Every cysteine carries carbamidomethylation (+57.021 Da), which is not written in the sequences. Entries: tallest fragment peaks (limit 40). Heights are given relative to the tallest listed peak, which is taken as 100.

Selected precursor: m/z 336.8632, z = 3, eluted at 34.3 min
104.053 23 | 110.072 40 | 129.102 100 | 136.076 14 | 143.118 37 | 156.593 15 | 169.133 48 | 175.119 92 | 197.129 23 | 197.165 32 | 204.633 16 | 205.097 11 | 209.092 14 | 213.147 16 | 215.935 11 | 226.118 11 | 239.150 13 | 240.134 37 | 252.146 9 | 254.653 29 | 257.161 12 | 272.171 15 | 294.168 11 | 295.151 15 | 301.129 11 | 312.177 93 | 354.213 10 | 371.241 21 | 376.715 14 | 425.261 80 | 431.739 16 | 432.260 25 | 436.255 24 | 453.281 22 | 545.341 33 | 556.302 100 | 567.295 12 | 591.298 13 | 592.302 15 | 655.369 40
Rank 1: KQPVMIHR
How sure: 99%
Molecular formula: C44H77N15O10S | Share of listed intensity explained: 63% | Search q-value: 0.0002 | Order not fixed by the main ion series: K1-Q2
Peak identities:
  104.053 imm(M)
  110.072 imm(H)
  156.593 y2++
  169.133 PV-CO internal
  175.119 y1+
  197.129 PV internal
  226.118 QP internal
  239.150 b2-H2O+
  240.134 b2-NH3+
  257.161 b2+
  294.168 y2-H2O+
  295.151 y2-NH3+
  312.177 y2+
  354.213 b3+
  376.715 y6++
  425.261 y3+
  436.255 b4-NH3+
  453.281 b4+
  556.302 y4+
  567.295 b5-NH3+
  655.369 y5+

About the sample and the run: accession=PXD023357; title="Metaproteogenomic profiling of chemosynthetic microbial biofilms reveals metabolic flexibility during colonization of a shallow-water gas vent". Sample conditions: organism: microbial mat metagenome (Epsilon- and Gammaproteobacteria); material: filamentous microbial biofilm; setting: shallow-water marine gas vent, about 3 m depth; extract: total protein, Laemmli buffer and urea, in-gel trypsin digest; method: label-free nanoLC-MS/MS, C18, Q Exactive HF, data-dependent acquisition. Digestion enzyme: trypsin.